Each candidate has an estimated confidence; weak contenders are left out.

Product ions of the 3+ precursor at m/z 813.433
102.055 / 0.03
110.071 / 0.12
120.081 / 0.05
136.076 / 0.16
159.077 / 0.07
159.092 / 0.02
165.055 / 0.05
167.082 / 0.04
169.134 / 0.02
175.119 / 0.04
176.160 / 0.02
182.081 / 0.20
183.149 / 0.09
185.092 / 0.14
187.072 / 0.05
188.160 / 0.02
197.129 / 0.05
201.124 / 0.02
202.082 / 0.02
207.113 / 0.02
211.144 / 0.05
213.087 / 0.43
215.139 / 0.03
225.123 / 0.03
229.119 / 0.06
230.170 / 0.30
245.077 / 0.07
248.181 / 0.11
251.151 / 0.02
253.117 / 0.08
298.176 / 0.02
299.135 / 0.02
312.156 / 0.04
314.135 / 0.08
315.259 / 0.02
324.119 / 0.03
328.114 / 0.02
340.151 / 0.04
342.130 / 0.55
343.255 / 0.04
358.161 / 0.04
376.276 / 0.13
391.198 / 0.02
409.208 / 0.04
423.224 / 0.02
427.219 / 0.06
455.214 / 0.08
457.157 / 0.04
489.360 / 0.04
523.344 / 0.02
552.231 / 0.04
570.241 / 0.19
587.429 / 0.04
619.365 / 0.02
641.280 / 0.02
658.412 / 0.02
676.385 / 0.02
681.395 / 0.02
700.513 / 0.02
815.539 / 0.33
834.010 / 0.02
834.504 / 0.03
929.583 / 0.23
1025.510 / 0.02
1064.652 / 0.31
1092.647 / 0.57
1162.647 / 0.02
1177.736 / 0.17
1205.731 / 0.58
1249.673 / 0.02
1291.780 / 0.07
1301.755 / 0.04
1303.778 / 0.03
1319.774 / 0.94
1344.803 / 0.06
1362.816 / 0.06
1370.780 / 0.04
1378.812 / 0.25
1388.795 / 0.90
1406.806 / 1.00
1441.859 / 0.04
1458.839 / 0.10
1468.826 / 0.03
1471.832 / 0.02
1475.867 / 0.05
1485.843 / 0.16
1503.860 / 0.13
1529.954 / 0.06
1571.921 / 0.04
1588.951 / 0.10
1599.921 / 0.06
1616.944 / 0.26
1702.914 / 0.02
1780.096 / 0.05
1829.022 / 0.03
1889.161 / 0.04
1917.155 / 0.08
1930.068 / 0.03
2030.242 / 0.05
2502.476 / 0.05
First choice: (tmt)-K(tmt)LDNYLNSPLPDEIDAY (prob. 99%)
PTMs: a TMT 6/10/11-plex tag on the N-terminus and a TMT 6/10/11-plex tag on K1
Elemental formula: C105[13C]8H174N22[15N]2O35
Matched intensity: 81%
Cleavages seen: 13 of 16
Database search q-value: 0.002
Peptide ends: one end was not made by the enzyme
Ions assigned: 182.081 y1, 253.117 y2, 587.429 b1, 700.513 b2, 815.539 b3, 929.583 b4, 1092.647 b5, 1205.731 b6, 1319.774 b7, 1406.806 b8, 1503.860 b9, 1616.944 b10, 1829.022 b12, 1301.755 b7-H2O, 1388.795 b8-H2O, 1485.843 b9-H2O, 1599.921 b10-NH3, 1064.652 a5, 1177.736 a6, 1291.780 a7, 1378.812 a8, 1475.867 a9, 1588.951 a10, 159.077 int(DA-CO), 167.082 int(SP-H2O), 183.149 int(PL-CO), 185.092 int(SP), 187.072 int(DA), 201.124 int(LD-CO), 202.082 int(NS), 211.144 int(PL), 213.087 int(PD), 229.119 int(LD), 245.077 int(DE), 298.176 int(SPL), 299.135 int(NSP), 324.119 int(PDE-H2O), 340.151 int(DEI-H2O), 342.130 int(PDE), 358.161 int(DEI), 391.198 int(NYL), 423.224 int(PLPD), 455.214 int(LPDE), 570.241 int(PDEID), 641.280 int(PDEIDA), 102.055 immonium E, 136.076 immonium Y, 230.170 intact tag

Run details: The sample material stems from Homo sapiens. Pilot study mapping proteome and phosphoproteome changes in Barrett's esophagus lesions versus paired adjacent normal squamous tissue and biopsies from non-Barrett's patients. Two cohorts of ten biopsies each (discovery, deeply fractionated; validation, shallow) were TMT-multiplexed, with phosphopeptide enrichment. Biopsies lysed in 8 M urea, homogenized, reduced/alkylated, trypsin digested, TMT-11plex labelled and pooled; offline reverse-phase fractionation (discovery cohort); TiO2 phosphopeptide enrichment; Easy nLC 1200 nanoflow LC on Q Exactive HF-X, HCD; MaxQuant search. Sample conditions: material: esophageal biopsy; multiplexed: Barrett's esophagus, paired adjacent normal and non-Barrett's control biopsies. Digestion protease: trypsin. Measurements were performed with Q Exactive HF-X as the instrument. Processing: isotope clusters collapsed and converted to charge 1; other peaks left as measured.